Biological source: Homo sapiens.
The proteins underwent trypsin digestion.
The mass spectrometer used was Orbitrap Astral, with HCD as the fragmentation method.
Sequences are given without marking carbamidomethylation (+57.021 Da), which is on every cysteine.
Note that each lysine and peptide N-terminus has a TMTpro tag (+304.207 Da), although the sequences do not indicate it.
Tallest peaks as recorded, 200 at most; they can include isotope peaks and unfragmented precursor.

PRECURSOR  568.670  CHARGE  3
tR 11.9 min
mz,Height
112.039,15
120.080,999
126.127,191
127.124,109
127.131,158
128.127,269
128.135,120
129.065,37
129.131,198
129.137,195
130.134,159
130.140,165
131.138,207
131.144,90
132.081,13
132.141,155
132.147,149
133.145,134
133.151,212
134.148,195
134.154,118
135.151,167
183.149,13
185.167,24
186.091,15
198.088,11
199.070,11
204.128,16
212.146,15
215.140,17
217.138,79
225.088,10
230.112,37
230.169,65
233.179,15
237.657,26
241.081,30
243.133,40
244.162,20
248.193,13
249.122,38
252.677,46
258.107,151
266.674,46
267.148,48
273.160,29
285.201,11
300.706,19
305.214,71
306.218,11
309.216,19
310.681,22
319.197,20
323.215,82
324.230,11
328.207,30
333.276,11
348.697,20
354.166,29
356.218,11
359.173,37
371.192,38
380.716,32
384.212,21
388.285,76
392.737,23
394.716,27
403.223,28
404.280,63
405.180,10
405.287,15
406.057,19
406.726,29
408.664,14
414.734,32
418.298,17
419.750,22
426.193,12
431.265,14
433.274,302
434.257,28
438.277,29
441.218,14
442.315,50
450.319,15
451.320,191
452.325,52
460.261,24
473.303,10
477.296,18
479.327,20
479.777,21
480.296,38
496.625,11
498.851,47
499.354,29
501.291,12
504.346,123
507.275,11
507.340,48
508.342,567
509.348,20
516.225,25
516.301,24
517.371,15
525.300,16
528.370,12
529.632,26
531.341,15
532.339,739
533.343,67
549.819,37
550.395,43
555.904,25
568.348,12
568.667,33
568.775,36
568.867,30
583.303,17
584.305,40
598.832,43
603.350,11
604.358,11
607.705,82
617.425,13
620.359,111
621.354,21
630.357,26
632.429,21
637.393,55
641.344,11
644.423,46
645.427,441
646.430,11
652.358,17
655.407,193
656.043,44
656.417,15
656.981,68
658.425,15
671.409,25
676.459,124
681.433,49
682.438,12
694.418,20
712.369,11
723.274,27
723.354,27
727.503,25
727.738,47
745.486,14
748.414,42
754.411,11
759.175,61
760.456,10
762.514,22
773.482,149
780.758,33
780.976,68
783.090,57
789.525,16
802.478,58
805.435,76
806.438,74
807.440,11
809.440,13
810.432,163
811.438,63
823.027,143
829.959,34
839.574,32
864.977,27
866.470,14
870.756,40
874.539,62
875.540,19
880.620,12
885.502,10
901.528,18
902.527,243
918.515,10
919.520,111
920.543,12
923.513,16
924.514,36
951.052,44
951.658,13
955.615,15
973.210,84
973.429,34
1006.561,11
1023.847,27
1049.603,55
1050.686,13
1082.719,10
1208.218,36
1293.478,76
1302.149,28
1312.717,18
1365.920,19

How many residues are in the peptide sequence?
Length: 9 residues.

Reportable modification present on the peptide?
None.

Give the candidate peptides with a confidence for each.
QVIQEFFGK, probability 99%

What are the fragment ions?
120.080: F immonium, 532.339: b2, 508.342: y2, 645.427: b3, 433.274: b1, 128.127: reporter ion, 902.527: b5, 133.151: reporter ion, 131.138: reporter ion, 129.131: reporter ion, 134.148: reporter ion, 129.137: reporter ion, 655.407: y3, 451.320: y1, 126.127: reporter ion, 135.151: reporter ion, 130.140: reporter ion, 130.134: reporter ion, 127.131: reporter ion, 132.141: reporter ion, 258.107: internal QE, 773.482: b4, 132.147: reporter ion, 133.145: reporter ion, 504.346: a2, 128.135: reporter ion, 134.154: reporter ion, 127.124: reporter ion, 131.144: reporter ion, 305.214: whole tag, 533.343: b2 isotope, 802.478: y4, 1049.603: b6, 452.325: y1 isotope, 371.192: internal IQE, 230.112: internal QE-CO, 568.667: precursor³⁺, 328.207: y3²⁺, 509.348: y2 isotope, 745.486: a4, 617.425: a3, 306.218: whole tag isotope, 646.430: b3 isotope, 405.180: internal QEF, 885.502: b5-NH3

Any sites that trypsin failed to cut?
None present.

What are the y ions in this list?
y1, y2, y3 and y4.

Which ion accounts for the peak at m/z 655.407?
m/z 655.407 is due to y3, that is, the last 3 residues (FGK), charge 1+.